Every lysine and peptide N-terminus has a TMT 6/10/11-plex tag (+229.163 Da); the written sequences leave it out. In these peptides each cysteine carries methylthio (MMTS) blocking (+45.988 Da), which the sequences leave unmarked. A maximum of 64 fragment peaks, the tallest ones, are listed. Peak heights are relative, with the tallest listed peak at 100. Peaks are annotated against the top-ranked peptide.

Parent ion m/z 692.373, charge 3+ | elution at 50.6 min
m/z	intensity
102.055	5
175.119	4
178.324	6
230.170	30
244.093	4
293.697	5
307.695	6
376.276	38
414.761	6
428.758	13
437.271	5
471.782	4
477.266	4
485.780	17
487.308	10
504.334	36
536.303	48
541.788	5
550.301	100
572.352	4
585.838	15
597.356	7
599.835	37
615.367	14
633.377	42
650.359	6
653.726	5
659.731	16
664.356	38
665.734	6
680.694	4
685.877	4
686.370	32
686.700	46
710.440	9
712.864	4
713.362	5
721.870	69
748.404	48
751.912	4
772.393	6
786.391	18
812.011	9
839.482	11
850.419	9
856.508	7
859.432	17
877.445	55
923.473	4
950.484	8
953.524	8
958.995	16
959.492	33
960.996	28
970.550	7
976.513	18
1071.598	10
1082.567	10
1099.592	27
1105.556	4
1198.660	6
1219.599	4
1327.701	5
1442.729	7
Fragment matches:
550.301  b7++
721.870  b10++
877.445  y5+
748.404  y4+
686.700  precursor-NH3+++
633.377  y3+
664.356  b9++
376.276  y1+
599.835  b8++
504.334  y2+
959.492  y6-NH3+
686.370  precursor-H2O+++
230.170  whole tag
1099.592  b7+
786.391  b11++
976.513  y6+
485.780  b6++
859.432  y5-H2O+
615.367  y3-H2O+
428.758  b5++
839.482  b5-NH3+
1082.567  b7-NH3+
1071.598  a7+
487.308  y2-NH3+
710.440  b4-NH3+
850.419  b12++
953.524  b6-NH3+
597.356  b3-NH3+
970.550  b6+
1442.729  b10+
856.508  b5+
307.695  b3++
1198.660  b8+
541.788  b7-NH3++
102.055  E immonium
713.362  b10-NH3++
1327.701  b9+
1219.599  y8+
244.093  internal EN
477.266  b6-NH3++
1105.556  y7+
712.864  b10-H2O++
Top candidate: VRELENEVEN(deam)EQK
Reliability: 0.99
Formula: C82[13C]8H149N21[15N]2O32; Matched intensity: 80%; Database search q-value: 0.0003; From protein: Myosin-4 (Myh4, Q5SX39); Species: Mus musculus; Observed mass: 2074.097 Da; Order not fixed by the main ion series: V1-E3, L4-E5

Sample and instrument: The sample under study is from Mus musculus. The sample: strain: C57BL/6J; material: quadriceps muscle; extract: TiO2 phosphopeptide enrichment (acetyl-lysine flow-through); sex: male; mixed groups: young, aged, aged + Corylin, pooled reference. Protease used: trypsin. The spectra were recorded on Orbitrap Fusion Lumos.